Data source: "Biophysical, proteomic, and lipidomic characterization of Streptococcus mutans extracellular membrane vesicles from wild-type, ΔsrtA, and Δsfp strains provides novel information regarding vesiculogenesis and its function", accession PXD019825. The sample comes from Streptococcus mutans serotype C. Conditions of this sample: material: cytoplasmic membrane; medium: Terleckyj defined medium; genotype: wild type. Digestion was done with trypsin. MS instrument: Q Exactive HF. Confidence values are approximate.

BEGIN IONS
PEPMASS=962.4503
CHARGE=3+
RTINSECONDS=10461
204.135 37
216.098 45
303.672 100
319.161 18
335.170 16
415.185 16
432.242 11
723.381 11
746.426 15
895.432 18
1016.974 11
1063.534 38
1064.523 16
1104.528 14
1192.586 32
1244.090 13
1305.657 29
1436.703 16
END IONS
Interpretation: TGGFSDLADDIEDLMLETTDKWLDGK (highly likely, 90%)
Formula: C125H193N29O47S
Precursor neutral mass: 2884.329 Da
Order not shown by the fragments: T1-G3, F4-L7, A8-L14, T18-D20, K21-W22, G25-K26
Marked peaks: 204.135: y2; 216.098: b3; 319.161: y3; 415.185: int(DLAD); 432.242: y4; 746.426: y6; 1063.534: y9; 1104.528: y19^2; 1192.586: y10; 1305.657: y11; 1436.703: y12